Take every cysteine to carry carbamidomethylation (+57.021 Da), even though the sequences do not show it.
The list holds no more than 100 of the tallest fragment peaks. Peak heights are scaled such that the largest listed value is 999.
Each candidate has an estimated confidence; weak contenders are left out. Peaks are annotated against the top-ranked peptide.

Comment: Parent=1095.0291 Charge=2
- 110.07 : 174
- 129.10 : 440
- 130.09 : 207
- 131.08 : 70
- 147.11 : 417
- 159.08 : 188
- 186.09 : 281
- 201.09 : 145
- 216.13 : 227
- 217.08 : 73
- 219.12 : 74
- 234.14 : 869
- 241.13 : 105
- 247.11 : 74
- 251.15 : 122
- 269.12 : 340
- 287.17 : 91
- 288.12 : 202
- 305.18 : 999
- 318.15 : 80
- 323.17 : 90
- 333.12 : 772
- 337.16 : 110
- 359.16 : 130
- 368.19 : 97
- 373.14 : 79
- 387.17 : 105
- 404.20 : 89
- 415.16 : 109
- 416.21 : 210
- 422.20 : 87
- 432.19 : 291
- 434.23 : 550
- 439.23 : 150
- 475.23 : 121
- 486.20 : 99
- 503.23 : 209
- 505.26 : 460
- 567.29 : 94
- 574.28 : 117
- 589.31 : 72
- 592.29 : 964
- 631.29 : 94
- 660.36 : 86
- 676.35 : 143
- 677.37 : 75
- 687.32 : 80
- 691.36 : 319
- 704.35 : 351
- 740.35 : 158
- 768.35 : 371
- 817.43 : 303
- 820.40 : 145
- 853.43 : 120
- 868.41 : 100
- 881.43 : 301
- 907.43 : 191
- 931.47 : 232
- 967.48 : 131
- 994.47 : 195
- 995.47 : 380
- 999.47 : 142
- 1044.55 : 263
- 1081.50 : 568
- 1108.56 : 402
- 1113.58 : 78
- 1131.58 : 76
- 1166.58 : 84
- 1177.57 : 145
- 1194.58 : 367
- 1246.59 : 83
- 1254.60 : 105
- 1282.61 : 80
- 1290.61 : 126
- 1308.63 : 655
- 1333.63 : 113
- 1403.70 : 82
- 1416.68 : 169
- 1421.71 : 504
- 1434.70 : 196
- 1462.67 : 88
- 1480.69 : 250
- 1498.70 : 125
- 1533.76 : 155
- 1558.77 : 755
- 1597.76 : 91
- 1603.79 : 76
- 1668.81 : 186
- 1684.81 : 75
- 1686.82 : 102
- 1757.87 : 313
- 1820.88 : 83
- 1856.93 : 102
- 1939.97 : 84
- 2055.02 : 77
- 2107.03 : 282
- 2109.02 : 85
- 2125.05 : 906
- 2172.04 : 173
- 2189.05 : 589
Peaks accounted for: imm(H) at 110.07; y1-H2O at 129.10; y1-NH3 at 130.09; internal-SA-CO at 131.08; y1 at 147.11; internal-SA at 159.08; b2 at 186.09; internal-AE at 201.09; y2-H2O at 216.13; internal-SE at 217.08; internal-M[Oxidation]V-CO at 219.12; y2 at 234.14; internal-M[Oxidation]V at 247.11; internal-HL at 251.15; b3-CH4SO at 269.12; y3-H2O at 287.17; internal-SAE at 288.12; y3 at 305.18; internal-M[Oxidation]VA at 318.15; b3 at 333.12; internal-AQH at 337.16; internal-SAEA at 359.16; b4-CH4SO at 368.19; b4-NH3 at 415.16; y4-H2O at 416.21; b4 at 432.19; y4 at 434.23; b5-CH4SO at 439.23; a5 at 475.23; b5-NH3 at 486.20; b5 at 503.23; y5 at 505.26; b6-CH4SO at 567.29; y6-H2O at 574.28; y6 at 592.29; b6 at 631.29; y7 at 691.36; b7-CH4SO at 704.35; a7 at 740.35; b7 at 768.35; b8-CH4SO at 817.43; y8 at 820.40; a8 at 853.43; b8 at 881.43; y9 at 907.43; b9-CH4SO at 931.47; a9 at 967.48; y10 at 994.47; b9 at 995.47; b10-CH4SO at 1044.55; y11 at 1081.50; b10 at 1108.56; b11-CH4SO at 1131.58; b11-H2O at 1177.57; y12 at 1194.58; b12 at 1282.61; y13-H2O at 1290.61; y13 at 1308.63; y14-H2O at 1403.70; y14 at 1421.71; b14-CH4SO at 1434.70; b14-H2O at 1480.69; b14 at 1498.70; b15-CH4SO at 1533.76; y15 at 1558.77; b15 at 1597.76; y16-H2O at 1668.81; b16 at 1684.81; y16 at 1686.82; y17 at 1757.87; b18-CH4SO at 1820.88; y18 at 1856.93; y19-CH4SO at 1939.97; p at 2189.05
Proposed peptides:
* ANM[Oxidation]VAQHLNLSSSEVSAEASK	99%
Molecular formula: C89H149N27O35S; Precursor error: +0.3 ppm; Bond coverage: 19 of 20; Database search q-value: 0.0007; Protein's organism: Spodoptera frugiperda; Observed mass: 2188.044 Da; Stretches of unproven order: A1-N2

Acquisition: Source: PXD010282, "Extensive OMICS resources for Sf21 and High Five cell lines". The study's record names Spodoptera frugiperda and Trichoplusia ni. Digestion protease: trypsin. Fragment peaks have been charge-reduced to 1+ wherever their charge could be determined.